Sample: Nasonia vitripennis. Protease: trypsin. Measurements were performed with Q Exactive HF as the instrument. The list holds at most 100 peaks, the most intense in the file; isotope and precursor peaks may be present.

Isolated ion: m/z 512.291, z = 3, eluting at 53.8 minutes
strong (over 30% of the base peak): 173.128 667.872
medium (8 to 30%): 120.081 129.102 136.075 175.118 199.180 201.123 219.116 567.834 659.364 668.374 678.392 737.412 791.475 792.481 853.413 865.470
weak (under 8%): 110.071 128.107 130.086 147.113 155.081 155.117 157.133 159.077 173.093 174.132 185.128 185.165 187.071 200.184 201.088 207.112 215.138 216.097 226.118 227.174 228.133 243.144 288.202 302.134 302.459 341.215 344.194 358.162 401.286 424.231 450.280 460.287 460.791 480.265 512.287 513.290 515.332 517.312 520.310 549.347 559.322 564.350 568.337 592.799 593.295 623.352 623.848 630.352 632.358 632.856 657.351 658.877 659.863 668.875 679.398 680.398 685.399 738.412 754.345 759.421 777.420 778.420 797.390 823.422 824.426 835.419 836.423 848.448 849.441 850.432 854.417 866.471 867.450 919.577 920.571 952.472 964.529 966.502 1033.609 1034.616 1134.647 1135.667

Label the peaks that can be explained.
mz,ion
175.12,y1
288.20,y2
401.29,y3
564.35,y4
678.39,y5
791.48,y6
919.58,y7
460.29,y7^2
1033.61,y8
517.31,y8^2
1134.65,y9
567.83,y9^2
632.36,y10^2
667.87,y11^2
201.12,b2
559.32,y9-17^2
623.35,y10-18^2
658.88,y11-18^2
659.36,y11-17^2
173.13,a2
512.29,p^3
157.13,LA-28 internal
173.09,AE-28 internal
185.13,LA internal
199.18,IL-28 internal
201.09,AE internal
216.10,TN internal
227.17,IL internal
228.13,LN internal
243.14,NK internal
302.13,AET internal
344.19,TNK internal
136.08,imm(Y)
174.13,a2 M+1
200.18,IL-28 internal M+1
460.79,y7^2 M+1
568.34,y9^2 M+1
623.85,y10-18^2 M+1
632.86,y10^2 M+1
659.86,y11-17^2 M+1
668.37,y11^2 M+1
668.88,y11^2 M+2
679.40,y5 M+1
680.40,y5 M+2
792.48,y6 M+1
1034.62,y8 M+1

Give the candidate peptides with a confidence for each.
1) SLAETNKLNYILR (confidence 0.99)